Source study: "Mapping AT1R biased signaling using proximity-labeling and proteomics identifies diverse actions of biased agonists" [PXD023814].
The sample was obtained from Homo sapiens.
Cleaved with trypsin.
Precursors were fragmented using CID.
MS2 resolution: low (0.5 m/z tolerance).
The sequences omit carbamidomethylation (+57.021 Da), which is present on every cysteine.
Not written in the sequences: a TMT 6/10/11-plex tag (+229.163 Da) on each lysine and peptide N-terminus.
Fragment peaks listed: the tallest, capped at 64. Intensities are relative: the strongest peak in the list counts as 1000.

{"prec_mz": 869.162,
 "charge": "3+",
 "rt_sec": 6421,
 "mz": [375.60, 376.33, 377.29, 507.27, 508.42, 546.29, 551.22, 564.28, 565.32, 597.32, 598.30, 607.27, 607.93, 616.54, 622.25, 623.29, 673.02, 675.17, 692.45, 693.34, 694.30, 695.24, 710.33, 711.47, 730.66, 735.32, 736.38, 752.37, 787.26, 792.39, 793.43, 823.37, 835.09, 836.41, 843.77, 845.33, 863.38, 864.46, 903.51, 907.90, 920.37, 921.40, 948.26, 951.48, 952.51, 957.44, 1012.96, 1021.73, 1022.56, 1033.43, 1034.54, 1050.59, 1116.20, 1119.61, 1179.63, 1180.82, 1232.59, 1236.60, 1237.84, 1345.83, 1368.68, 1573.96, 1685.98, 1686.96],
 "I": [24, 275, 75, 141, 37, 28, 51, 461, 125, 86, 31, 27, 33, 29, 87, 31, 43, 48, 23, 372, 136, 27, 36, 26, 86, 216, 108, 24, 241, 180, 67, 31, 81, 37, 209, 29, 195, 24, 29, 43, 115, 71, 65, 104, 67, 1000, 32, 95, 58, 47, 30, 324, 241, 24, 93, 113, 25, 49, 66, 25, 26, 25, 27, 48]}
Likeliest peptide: FSSALQPGTLLDLLQVEGMK (0.99)
Modified residues: only the fixed ones
Elemental formula: C112[13C]8H199N25[15N]2O34S
Monoisotopic mass: 2604.4603 Da
Matched intensity: 70%
Observed mass: 2604.464 Da
Assignments: y1 (376.33); y2 (507.27); y3 (564.28); y4 (693.34); y5 (792.39); y6 (920.37); y7 (1033.43); y13^2+ (823.37); b3 (551.22); b4 (622.25); b5 (735.32); b6 (863.38); b10^2+ (616.54); b11^2+ (673.02); b12^2+ (730.66); b13^2+ (787.26); b14 (1685.98); b14^2+ (843.77); b16^2+ (957.44); b17^2+ (1021.73); y3-H2O (546.29); y6-NH3 (903.51); b6-H2O (845.33); b10-H2O^2+ (607.27); y2 iso1 (508.42); y3 iso1 (565.32); b4 iso1 (623.29); y4 iso1 (694.30); b5 iso1 (736.38); y5 iso1 (793.43); b6 iso1 (864.46); y6 iso1 (921.40); y7 iso1 (1034.54)